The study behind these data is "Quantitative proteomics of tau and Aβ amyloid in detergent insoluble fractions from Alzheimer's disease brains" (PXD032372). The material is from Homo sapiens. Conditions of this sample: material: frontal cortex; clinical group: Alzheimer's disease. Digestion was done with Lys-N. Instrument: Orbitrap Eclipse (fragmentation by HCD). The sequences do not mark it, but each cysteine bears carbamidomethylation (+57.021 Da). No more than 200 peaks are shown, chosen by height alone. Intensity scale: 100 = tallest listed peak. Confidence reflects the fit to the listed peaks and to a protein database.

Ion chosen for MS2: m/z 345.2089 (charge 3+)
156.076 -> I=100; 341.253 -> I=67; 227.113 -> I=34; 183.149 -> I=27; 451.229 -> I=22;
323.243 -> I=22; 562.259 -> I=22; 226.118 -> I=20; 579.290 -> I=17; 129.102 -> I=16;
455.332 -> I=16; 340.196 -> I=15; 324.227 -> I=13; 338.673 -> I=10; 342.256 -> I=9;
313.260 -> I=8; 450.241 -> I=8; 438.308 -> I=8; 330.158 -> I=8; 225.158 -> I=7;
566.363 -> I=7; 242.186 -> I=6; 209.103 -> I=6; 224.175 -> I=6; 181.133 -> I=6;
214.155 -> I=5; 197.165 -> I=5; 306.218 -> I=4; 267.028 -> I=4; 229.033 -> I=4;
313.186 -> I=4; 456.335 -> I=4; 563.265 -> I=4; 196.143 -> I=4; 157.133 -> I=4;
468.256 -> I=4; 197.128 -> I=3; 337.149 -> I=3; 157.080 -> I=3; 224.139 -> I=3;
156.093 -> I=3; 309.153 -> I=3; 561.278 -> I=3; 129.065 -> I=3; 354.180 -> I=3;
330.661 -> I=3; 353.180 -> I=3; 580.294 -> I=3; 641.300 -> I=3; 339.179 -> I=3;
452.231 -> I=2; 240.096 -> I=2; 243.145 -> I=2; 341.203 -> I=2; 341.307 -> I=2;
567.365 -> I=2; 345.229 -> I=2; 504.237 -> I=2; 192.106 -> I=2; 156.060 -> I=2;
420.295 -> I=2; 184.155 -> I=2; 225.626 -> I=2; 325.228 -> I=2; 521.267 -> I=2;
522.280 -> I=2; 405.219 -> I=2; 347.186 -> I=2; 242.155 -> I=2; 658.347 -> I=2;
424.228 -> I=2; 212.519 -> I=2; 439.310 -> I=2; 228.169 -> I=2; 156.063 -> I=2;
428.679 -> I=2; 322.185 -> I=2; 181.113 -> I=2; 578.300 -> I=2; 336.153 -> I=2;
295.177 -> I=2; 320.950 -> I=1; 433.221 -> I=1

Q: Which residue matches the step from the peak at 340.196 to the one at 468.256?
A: Measured gap 128.060 versus residue mass 128.059: a match to glutamine (Q).

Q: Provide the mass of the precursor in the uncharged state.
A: Evaluating 3 × (m/z − 1.00728) gives 1032.605 Da.

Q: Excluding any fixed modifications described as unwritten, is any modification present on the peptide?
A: Modifications to report: none.

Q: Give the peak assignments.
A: y1 156.08, y1 13C 157.08, int VP 197.13, y2-H2O 209.10, b2-H2O 224.18, b2-NH3 225.16, y4-NH3++ 226.12, y2 227.11, b2 242.19, int QLA 313.19, a3 313.26, y3-H2O 322.19, b3-H2O 323.24, b3-NH3 324.23, b3-NH3 13C 325.23, y6-NH3++ 338.67, y6-NH3++ 13C 339.18, y3 340.20, b3 341.25, b3 13C 342.26, y6++ 347.19, b4-H2O 420.30, b4 438.31, b4 13C 439.31, y4-NH3 451.23, y4-NH3 13C 452.23, y4 468.26, b5 566.36, b5 13C 567.37, y5-NH3 579.29, y5-NH3 13C 580.29

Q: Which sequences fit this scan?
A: KLVPQQLAH - 99%

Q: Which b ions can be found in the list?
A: b2, b3, b4 and b5.

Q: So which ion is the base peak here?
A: At m/z 156.076 the ion is y1, which denotes the last residue (H), charge 1+.

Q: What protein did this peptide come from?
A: Cytochrome c oxidase subunit 5B, mitochondrial (COX5B, P10606), residues 121 to 129.